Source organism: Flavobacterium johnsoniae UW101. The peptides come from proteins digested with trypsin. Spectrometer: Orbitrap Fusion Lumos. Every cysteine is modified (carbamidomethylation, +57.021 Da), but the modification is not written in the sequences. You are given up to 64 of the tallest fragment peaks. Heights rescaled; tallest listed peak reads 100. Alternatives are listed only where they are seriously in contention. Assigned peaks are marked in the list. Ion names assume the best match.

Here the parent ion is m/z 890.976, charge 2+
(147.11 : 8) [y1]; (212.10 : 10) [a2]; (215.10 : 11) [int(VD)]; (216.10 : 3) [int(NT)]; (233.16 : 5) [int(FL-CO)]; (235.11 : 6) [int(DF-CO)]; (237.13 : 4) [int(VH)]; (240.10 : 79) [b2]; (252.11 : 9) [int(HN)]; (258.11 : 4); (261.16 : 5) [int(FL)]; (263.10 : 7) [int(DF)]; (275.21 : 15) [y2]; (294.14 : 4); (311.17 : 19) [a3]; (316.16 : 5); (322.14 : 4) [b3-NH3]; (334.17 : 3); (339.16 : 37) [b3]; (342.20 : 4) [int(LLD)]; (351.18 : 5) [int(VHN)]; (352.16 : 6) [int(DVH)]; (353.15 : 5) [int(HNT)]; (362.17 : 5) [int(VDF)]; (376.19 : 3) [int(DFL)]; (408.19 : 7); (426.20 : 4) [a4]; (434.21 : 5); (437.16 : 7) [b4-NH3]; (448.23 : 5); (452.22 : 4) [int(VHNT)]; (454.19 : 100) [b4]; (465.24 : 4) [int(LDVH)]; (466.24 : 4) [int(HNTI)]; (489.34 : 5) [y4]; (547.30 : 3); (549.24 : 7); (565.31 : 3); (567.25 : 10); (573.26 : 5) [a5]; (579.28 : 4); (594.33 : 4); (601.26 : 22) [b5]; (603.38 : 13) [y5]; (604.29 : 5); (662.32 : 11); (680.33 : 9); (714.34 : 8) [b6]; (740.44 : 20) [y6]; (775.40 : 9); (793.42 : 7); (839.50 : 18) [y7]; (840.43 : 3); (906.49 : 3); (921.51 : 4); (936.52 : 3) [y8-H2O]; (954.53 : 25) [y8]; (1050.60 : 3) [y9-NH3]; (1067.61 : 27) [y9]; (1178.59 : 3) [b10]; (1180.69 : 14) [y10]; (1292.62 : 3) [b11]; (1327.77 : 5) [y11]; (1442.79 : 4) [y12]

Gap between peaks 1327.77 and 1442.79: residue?
Difference 115.02, in line with aspartate (D) (residue mass 115.03).

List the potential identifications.
- (pyro)-QQVDFLLDVHNTIKK, 99%

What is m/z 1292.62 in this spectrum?
Peak at m/z 1292.62, assigned b11: the first 11 residues (QQVDFLLDVHN), charge 1+.

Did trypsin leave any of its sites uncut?
1; cleavage was missed after K14.

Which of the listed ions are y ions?
y1, y2, y4, y5, y6, y7, y8, y9, y10, y11 and y12.